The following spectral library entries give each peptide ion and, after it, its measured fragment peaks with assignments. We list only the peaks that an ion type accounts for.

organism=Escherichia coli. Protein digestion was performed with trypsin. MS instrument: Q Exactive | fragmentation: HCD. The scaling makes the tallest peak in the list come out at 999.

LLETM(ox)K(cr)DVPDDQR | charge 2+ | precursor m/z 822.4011
102.055	28	imm E
158.093	31	y1-NH3
175.120	156	y1
199.181	411	a2
227.176	319	b2
249.093	45	internal TM(ox)
286.151	45	y2-NH3
303.178	812	y2
344.166	34	internal M(ox)K(cr)
356.219	42	b3
418.200	153	y3
459.195	44	internal M(ox)K(cr)D
533.229	34	y4
613.261	30	y5-NH3
630.285	999	y5
729.358	344	y6
844.375	325	y7
1040.499	242	y8
1187.545	47	y9
1224.584	90	y10-CH4SO
1288.596	80	y10
1353.626	42	y11-CH4SO
1417.640	37	y11
Estimated confidence: confident, 99%

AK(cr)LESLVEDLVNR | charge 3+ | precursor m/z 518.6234
102.055	262	imm E
175.119	307	y1
201.123	224	internal SL
225.123	54	internal LE-H2O
227.066	88	internal ED-H2O
229.118	161	internal VE
243.134	55	internal LE
245.077	116	internal ED
251.139	61	b2-NH3
268.166	468	b2
272.135	224	y2-NH3
289.162	405	y2
310.213	89	internal K(cr)L
312.155	90	internal LES-H2O
330.166	90	internal LES
344.145	75	internal VED
358.161	70	internal EDL
371.203	77	y3-NH3
381.250	259	b3
388.230	697	y3
501.315	691	y4
510.292	117	b4
579.312	171	b5-H2O
597.325	175	b5
616.341	836	y5
692.398	119	b6-H2O
710.411	158	b6
727.374	213	y6-H2O
745.384	999	y6
844.452	178	y7
Estimated confidence: confident, 99%

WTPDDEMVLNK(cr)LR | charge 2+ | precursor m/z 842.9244
159.092	297	imm W
175.119	367	y1
185.092	167	internal PD-CO
213.087	312	internal PD
260.139	248	a2
288.135	200	b2
288.203	196	y2
328.114	495	internal PDD
429.163	151	internal TPDD
457.157	449	internal PDDE
484.324	171	y3
588.197	299	internal PDDEM
598.368	544	y4
699.359	284	y11^2
711.452	999	y5
810.520	678	y6
941.560	516	y7
1070.605	257	y8
1185.632	349	y9
1300.660	323	y10
1397.713	872	y11
Estimated confidence: confident, 99%

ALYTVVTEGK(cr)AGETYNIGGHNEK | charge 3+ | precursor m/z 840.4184
136.076	999	imm Y
157.134	467	a2
173.129	95	internal TV-CO
185.129	343	b2
201.123	168	internal TV
237.123	134	internal YT-CO
247.108	278	internal YT-H2O
254.151	202	internal GK(cr)
265.118	223	internal YT
300.192	78	internal TVV
325.187	117	internal GK(cr)A
346.177	224	internal YTV-H2O
348.191	147	b3
364.186	85	internal YTV
365.183	156	internal EGK(cr)-H2O
383.192	79	internal EGK(cr)
390.199	105	y3
431.228	358	b4-H2O
449.240	116	b4
484.237	110	internal TEGK(cr)
527.260	92	y4
530.298	188	b5-H2O
584.274	107	y5
641.301	559	y6
754.387	153	y7
821.887	80	y15^2
868.431	209	y8
936.943	128	y17^2
986.480	114	y18^2
986.977	164	y18^2 iso1
1031.485	160	y9
1132.535	221	y10
1318.608	411	y12
1389.641	298	y13
Estimated confidence: confident, 99%

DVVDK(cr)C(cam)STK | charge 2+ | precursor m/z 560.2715
129.102	231	y1-H2O
130.087	113	y1-NH3
147.113	181	y1
187.108	999	a2
215.103	350	b2
495.223	120	y4
691.338	243	y5
806.371	374	y6
887.429	185	y7-H2O
905.440	323	y7
Estimated confidence: confident, 99%

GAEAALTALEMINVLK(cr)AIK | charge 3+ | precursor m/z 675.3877
101.071	466	a2
102.055	518	imm E
104.053	412	imm M
129.066	751	b2
129.102	156	y1-H2O
130.086	431	y1-NH3
147.113	772	y1
157.134	222	internal AL-CO
173.092	144	internal TA
185.129	256	internal AL
201.088	220	internal AE
243.133	143	internal LE
258.108	431	b3
260.197	177	y2
268.166	312	internal K(cr)A
286.176	175	internal ALT
310.214	146	internal LK(cr)
329.145	270	b4
331.234	342	y3
381.249	322	internal LK(cr)A
400.182	264	b5
513.269	183	b6
527.355	478	y4
640.440	689	y5
667.342	224	b8-H2O
685.351	143	b8
739.508	292	y6
853.552	999	y7
927.479	128	b10
966.635	403	y8
1097.677	274	y9
1226.719	208	y10
Estimated confidence: confident, 99%